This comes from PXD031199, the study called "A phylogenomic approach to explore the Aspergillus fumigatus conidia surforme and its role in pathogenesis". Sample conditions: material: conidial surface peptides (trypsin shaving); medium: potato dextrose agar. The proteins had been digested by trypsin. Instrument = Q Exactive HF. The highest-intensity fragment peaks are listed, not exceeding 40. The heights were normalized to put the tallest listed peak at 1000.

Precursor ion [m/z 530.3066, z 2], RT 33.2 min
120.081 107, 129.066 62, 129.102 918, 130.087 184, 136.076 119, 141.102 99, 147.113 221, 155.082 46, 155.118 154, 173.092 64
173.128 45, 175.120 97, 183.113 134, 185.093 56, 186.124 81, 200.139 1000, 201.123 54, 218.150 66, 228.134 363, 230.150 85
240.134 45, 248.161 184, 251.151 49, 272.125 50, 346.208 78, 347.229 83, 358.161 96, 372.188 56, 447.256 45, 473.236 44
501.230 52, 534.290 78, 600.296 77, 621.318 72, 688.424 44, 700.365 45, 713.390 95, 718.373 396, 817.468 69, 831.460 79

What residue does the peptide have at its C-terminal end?
Lysine, written K.

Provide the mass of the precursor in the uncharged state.
Subtract 1.00728 from the m/z and multiply the result by 2: 1058.599 Da.

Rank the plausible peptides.
GGKEDLLVTK - 99%

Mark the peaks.
y1-H2O: 129.102
y1-NH3: 130.087
y1: 147.113
y2-H2O: 230.150
y2: 248.161
y3: 347.229
b4: 372.188
b6: 600.296
y6: 688.424
b7: 713.390
y7: 817.468

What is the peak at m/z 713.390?
The identity of the m/z 713.390 peak is b7: the first 7 residues (GGKEDLL), charge 1+.

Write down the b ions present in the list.
b4, b6 and b7.

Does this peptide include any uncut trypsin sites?
No cut occurred after K3, so the count is 1.

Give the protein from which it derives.
rRNA 2'-O-methyltransferase fibrillarin (ABL_01499, A0A100I7I4, Aspergillus niger), residues 383 to 392 (other genes whose proteins hold it: 6).